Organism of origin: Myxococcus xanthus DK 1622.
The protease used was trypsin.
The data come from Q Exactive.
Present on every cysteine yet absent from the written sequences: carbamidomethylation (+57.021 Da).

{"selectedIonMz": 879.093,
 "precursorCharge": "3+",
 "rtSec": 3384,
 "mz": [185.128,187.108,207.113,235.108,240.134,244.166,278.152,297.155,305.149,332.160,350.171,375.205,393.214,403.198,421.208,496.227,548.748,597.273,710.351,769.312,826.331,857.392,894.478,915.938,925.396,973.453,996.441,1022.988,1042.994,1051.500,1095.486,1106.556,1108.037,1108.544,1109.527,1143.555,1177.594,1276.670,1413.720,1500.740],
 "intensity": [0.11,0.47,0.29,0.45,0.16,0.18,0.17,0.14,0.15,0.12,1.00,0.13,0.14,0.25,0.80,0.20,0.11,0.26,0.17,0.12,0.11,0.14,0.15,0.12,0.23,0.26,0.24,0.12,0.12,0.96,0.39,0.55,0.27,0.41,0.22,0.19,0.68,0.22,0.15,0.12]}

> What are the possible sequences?
SVYAIGVDSDQSHVAPDAILTSMMK
Match confidence: 99%
Other contenders: none in contention

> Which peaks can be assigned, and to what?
[(185.128, "int AI"), (187.108, "b2+"), (207.113, "int YA-CO"), (235.108, "int YA"), (278.152, "y2+"), (332.160, "b3-H2O+"), (350.171, "b3+"), (393.214, "a4+"), (403.198, "b4-H2O+"), (421.208, "b4+"), (496.227, "y4+"), (597.273, "y5+"), (710.351, "y6+"), (894.478, "y8+"), (915.938, "y17++"), (973.453, "y18++"), (1022.988, "y19++"), (1042.994, "y20-NH3++"), (1051.500, "y20++"), (1106.556, "y10+"), (1108.037, "y21++"), (1108.544, "y21++ 13C"), (1143.555, "y22++"), (1177.594, "y11+"), (1276.670, "y12+"), (1413.720, "y13+"), (1500.740, "y14+")]

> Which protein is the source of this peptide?
Lipoprotein, BMP family (MXAN_5711, Q1D0H4), residues 292 to 316.

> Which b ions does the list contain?
b2, b3 and b4.

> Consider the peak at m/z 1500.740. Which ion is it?
Assignment for m/z 1500.740: y14+, i.e. the last 14 residues (SHVAPDAILTSMMK), charge 1+.